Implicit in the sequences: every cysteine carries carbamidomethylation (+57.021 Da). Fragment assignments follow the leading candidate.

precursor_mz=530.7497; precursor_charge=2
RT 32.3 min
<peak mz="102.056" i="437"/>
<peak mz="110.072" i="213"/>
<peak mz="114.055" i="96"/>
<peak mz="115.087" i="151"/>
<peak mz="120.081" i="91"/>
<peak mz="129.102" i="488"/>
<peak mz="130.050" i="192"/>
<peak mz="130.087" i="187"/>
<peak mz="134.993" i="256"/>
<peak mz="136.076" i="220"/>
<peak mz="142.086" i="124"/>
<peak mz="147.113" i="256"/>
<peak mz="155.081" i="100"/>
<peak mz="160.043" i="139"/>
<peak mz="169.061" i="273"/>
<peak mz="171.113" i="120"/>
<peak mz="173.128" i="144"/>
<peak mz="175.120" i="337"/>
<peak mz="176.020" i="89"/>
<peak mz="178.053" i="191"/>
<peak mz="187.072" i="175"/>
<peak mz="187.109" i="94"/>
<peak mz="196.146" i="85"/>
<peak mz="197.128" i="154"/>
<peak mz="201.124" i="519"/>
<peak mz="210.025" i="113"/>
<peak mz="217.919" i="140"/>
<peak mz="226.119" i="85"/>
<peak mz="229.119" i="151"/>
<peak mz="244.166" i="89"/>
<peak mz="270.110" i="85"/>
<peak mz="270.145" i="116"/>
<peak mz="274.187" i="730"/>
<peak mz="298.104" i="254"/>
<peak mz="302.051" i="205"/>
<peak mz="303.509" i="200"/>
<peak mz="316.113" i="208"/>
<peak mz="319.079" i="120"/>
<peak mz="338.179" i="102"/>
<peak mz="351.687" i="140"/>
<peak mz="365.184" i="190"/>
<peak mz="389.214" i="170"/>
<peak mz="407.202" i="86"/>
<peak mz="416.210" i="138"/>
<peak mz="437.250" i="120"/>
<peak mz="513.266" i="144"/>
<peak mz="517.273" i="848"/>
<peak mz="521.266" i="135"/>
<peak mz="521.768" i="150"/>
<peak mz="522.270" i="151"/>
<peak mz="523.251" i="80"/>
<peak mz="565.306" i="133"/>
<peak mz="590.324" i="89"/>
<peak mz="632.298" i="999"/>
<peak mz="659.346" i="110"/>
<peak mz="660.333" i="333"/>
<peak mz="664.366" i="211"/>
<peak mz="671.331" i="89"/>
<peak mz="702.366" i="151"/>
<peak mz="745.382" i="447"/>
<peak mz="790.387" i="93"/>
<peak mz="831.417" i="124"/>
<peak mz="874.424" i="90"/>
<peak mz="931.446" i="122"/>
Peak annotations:
175.120: y1+
274.187: y2+
389.214: y3+
517.273: y5+
632.298: y6+
745.382: y7+
874.424: y8+
931.446: y9+
187.072: b2+
316.113: b3+
169.061: b2-H2O+
298.104: b3-H2O+
102.056: a1+
Peptide matches: {"EGELDGADVR": "99%"}
PTMs: none
Elemental formula: C42H69N13O19
Error: +1.5 ppm
Share of listed intensity explained: 39%
Cleavages seen: 8 of 9
Protein: HAD family hydrolase (KB449_07510, A0ABT6TDB0)
Precursor neutral mass: 1059.485 Da
Stretches of unproven order: G6-A7

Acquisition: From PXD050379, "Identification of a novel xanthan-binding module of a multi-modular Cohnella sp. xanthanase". The sample derives from Cohnella sp. Experimental condition: strain: 56 VKM B-36720; genome: JAZDQE000000000; material: culture supernatant (secretome); extract: in-gel tryptic digest. enzyme=trypsin. Acquired on Q Exactive HF with HCD.